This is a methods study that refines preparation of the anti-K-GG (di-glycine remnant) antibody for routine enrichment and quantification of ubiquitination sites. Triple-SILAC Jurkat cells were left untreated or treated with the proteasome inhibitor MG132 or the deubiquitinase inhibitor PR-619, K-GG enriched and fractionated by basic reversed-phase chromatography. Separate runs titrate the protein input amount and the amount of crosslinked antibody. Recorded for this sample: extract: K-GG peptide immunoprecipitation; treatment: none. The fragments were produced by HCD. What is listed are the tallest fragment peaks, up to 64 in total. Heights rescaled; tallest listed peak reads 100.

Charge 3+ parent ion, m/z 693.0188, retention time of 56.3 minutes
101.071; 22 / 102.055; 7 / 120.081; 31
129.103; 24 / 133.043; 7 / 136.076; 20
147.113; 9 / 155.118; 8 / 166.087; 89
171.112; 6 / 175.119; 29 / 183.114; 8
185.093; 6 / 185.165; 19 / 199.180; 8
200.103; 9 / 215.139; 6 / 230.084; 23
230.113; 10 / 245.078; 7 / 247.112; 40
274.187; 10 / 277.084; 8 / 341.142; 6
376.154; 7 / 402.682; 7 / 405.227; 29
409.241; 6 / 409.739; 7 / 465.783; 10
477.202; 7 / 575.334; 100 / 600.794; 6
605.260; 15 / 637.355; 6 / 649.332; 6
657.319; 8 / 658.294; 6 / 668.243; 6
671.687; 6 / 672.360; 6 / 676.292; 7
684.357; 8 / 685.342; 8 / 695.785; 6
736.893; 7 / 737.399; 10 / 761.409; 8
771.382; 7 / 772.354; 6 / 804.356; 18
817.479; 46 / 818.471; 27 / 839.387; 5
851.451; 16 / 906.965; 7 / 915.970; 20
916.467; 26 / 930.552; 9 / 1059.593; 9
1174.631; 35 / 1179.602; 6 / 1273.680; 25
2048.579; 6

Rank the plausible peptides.
VM[Oxidation]ETQAQVDELKGIMVRN
Posterior probability: 99%

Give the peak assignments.
817.479	y7+
409.241	y7++
930.552	y8+ +L
465.783	y8++
1059.593	y9+ +E
1174.631	y10+ +D
1273.680	y11+ +V
637.355	y11++
736.893	y13++ +AQ
851.451	y15++ +TQ
915.970	y16++ +E
247.112	b2+ +VM[Oxidation]
376.154	b3+ +E
477.202	b4+ +T
605.260	b5+ +Q
676.292	b6+ +A
804.356	b7+ +Q
672.360	y6-NH3+
906.965	y16-H2O++
183.114	b2-CH4SO+
658.294	b6-H2O+
771.382	b14-NH3++
671.687	prec-CH4SO+++
101.071	immonium Q
102.055	immonium E
737.399	y13++ 13C
916.467	y16++ 13C

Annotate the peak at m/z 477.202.
m/z 477.202 represents b4+, namely the first 4 residues (VMET), charge 1+.